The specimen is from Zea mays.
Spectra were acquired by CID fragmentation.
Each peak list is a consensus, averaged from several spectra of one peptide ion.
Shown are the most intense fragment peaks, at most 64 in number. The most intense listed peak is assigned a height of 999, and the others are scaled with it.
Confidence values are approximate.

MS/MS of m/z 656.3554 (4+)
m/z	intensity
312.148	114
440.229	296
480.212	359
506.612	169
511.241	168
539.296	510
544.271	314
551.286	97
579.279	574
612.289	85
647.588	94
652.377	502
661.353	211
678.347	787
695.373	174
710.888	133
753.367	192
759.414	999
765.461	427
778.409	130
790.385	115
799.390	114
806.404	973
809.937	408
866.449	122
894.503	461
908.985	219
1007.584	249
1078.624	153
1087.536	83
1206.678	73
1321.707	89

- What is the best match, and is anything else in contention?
  DNLHVVQPTTPVDQALELLVQHR 99%

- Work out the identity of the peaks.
  int(PVD)	312.148
y3	440.229
b4	480.212
y13^3	506.612
int(PVDQA)	511.241
y4	539.296
b10-H2O^2	544.271
a5	551.286
b5	579.279
y5	652.377
y11^2	661.353
b6	678.347
y12^2	710.888
y13^2	759.414
y6	765.461
a7	778.409
b15-H2O^2	799.390
b7	806.404
y14^2	809.937
y7	894.503
y16^2	908.985
y8	1007.584
y9	1078.624
b10-H2O	1087.536
y10	1206.678
y11	1321.707

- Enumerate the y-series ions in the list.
  y3, y4, y5, y6, y7, y8, y9, y10, y11, y12, y13, y14 and y16.